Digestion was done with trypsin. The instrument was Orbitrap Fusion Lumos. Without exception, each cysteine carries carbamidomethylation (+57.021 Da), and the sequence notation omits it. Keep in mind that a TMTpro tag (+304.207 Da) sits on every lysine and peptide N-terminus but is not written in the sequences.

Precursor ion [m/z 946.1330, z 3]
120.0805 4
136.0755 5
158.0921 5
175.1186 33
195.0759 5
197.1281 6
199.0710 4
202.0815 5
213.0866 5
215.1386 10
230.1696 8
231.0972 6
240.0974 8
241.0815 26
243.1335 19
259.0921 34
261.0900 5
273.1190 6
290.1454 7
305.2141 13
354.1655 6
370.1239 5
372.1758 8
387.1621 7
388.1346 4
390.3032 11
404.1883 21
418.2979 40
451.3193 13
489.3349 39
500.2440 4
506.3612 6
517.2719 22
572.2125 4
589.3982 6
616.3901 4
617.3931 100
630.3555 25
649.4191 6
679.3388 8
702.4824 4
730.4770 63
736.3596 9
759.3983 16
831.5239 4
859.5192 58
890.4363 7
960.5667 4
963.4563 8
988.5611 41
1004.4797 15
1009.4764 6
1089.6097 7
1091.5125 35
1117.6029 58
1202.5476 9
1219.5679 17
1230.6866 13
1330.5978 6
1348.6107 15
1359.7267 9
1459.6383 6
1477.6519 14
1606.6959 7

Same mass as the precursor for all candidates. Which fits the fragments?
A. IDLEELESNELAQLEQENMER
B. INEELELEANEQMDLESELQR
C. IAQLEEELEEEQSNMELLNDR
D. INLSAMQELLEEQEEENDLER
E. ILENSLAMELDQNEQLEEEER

Answer: C, IAQLEEELEEEQSNMELLNDR. Looking at matched b and y ions, we get 2 for A, 2 for B, 22 for C, 2 for D and 2 for E.

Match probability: 99%
Fragment matches: 175.1186 = y(1), 290.1454 = y(2), 404.1883 = y(3), 517.2719 = y(4), 630.3555 = y(5), 759.3983 = y(6), 890.4363 = y(7), 1004.4797 = y(8), 1091.5125 = y(9), 1219.5679 = y(10), 1348.6107 = y(11), 1477.6519 = y(12), 1606.6959 = y(13), 418.2979 = b(1), 489.3349 = b(2), 617.3931 = b(3), 730.4770 = b(4), 859.5192 = b(5), 988.5611 = b(6), 1117.6029 = b(7), 1230.6866 = b(8), 1359.7267 = b(9), 158.0921 = y(1)-17, 273.1190 = y(2)-17, 387.1621 = y(3)-17, 500.2440 = y(4)-17, 1202.5476 = y(10)-17, 1330.5978 = y(11)-18, 1459.6383 = y(12)-18, 390.3032 = a(1), 589.3982 = a(3), 702.4824 = a(4), 831.5239 = a(5), 960.5667 = a(6), 1089.6097 = a(7), 202.0815 = internal SN, 215.1386 = internal LE-28, 231.0972 = internal EE-28, 241.0815 = internal EE-18, 243.1335 = internal LE, 259.0921 = internal EE, 261.0900 = internal ME, 354.1655 = internal LEE-18, 370.1239 = internal EEE-18, 372.1758 = internal LEE, 388.1346 = internal EEE, 305.2141 = whole tag